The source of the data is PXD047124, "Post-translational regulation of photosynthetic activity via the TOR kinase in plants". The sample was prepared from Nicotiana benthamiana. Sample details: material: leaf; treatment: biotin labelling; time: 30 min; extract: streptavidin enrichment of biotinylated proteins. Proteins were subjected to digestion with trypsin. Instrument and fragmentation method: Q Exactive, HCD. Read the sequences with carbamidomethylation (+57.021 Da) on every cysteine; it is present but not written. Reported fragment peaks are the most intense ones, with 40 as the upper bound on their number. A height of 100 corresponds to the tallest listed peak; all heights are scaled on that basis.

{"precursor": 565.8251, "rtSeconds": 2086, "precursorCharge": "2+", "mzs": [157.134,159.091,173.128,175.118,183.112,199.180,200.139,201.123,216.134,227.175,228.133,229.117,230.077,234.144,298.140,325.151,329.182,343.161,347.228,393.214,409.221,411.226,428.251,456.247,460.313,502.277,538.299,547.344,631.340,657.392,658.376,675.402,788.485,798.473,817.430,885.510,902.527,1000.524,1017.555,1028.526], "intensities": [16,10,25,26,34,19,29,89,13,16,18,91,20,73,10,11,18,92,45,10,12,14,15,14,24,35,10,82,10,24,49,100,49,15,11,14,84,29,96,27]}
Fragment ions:
234.144 → y2 +SK
347.228 → y3 +L
460.313 → y4 +L
547.344 → y5 +S
675.402 → y6 +Q
788.485 → y7 +L
902.527 → y8 +N
1017.555 → y9 +D
229.117 → b2 +LD
343.161 → b3 +N
456.247 → b4 +L
216.134 → y2-H2O
657.392 → y6-H2O
658.376 → y6-NH3
885.510 → y8-NH3
1000.524 → y9-NH3
325.151 → b3-H2O
201.123 → a2
428.251 → a4
199.180 → LL-CO internal
200.139 → NL-CO internal
227.175 → LL internal
228.133 → NL internal
230.077 → DN internal
329.182 → LQS internal
Hits: {"LDNLQSLLSK": "99%"}
PTMs: none
Elemental formula: C49H87N13O17
Calculated mass: 1129.6343 Da
Precursor mass error: +1.2 ppm
Explained intensity: 81%
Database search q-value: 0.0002
Observed mass: 1129.636 Da
Stretches of unproven order: S9-K10